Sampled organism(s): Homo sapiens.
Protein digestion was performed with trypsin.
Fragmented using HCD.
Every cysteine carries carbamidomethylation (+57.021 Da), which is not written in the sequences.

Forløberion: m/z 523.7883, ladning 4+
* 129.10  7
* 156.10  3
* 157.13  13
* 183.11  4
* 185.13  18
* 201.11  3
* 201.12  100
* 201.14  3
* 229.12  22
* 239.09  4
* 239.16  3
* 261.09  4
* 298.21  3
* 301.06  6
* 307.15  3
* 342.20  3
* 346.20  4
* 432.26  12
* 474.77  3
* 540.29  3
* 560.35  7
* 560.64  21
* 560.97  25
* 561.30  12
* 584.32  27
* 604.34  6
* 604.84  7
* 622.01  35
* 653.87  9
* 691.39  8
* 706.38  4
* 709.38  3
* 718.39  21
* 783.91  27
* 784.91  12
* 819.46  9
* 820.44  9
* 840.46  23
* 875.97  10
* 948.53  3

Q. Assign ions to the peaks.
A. 157.13 internal-LA-CO, 185.13 internal-LA, 201.12 a_2, 229.12 b_2, 261.09 internal-ME, 298.21 internal-ILA, 342.20 b_3, 346.20 y_6++, 432.26 y_4, 474.77 y_8++, 540.29 y_9++, 560.35 y_5, 560.64 y_14+++, 560.97 y_14+++ 13C, 584.32 y_15+++, 604.34 y_10++, 622.01 y_16+++, 653.87 y_11++, 691.39 y_6, 709.38 y_12-H2O++, 718.39 y_12++, 783.91 y_13++, 820.44 y_7, 840.46 y_14++, 875.97 y_15++, 948.53 y_8

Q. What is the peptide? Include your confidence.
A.
1) DILALMEVKMKEMKGSIR	secure, 99%

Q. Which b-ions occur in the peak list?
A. b2 and b3.

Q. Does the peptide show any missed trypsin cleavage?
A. Yes, 3; the enzyme did not cut after K9, K11 and K14.

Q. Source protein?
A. THAP domain-containing protein 11 (THAP11, Q96EK4), residues 266 to 283.